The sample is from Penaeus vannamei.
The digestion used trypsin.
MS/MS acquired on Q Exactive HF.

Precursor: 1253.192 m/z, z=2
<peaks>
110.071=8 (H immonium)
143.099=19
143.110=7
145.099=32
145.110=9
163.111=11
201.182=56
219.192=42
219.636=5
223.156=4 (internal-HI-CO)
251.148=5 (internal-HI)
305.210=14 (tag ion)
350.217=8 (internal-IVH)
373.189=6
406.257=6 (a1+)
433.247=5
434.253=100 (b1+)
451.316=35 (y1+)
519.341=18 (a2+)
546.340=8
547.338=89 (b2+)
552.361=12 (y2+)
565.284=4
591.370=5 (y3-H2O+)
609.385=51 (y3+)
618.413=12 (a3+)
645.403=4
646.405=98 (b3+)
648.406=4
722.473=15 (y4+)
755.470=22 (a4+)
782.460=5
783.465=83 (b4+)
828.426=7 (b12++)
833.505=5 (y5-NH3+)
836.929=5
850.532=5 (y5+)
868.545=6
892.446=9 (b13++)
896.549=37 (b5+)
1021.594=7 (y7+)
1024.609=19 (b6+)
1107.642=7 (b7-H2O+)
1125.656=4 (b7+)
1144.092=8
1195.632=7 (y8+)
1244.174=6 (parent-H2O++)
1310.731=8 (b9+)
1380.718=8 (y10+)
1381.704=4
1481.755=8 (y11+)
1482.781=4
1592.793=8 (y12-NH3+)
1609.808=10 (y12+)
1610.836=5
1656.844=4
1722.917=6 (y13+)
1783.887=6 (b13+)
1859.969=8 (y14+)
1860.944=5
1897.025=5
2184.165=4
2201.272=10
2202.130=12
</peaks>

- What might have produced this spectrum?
  - (+304.21)-EIVHIQTGQC(+71.04)GNQIGTK(+304.21), highly likely, 90%

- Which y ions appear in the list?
  y1, y2, y3, y4, y5, y7, y8, y10, y11, y12, y13 and y14.

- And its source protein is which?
  Tubulin beta chain (C7M84_018077, A0A423SID4), residues 3 to 19; the same sequence is also encoded elsewhere (other genes: 2).

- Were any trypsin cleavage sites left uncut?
  None.